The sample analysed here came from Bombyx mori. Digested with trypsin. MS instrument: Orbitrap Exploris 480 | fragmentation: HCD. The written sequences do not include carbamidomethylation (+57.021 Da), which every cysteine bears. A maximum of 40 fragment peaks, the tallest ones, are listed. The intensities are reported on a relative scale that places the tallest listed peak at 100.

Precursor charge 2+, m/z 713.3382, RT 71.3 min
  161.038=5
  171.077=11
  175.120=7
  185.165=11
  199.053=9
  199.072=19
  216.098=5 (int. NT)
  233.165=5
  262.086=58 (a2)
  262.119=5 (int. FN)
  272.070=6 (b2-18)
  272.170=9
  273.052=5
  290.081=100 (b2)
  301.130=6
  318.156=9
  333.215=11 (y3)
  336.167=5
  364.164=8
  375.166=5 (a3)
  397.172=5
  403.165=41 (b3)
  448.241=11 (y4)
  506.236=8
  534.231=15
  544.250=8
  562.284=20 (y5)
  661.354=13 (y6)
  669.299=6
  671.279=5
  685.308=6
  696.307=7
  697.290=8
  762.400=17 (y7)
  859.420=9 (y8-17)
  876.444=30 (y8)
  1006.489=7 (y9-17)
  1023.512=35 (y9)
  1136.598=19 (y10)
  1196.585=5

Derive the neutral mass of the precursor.
M = (m/z − 1.00728) × 2 = 1424.662 Da.

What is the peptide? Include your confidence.
1. CELFNTVNDSVK, 99%

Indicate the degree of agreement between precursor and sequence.
That is an error of +0.9 ppm, since the calculated m/z is 713.3376.

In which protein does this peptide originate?
Glycogen [starch] synthase (A0A8R2R433), residues 475 to 486; the same sequence is also encoded elsewhere (other genes: 2).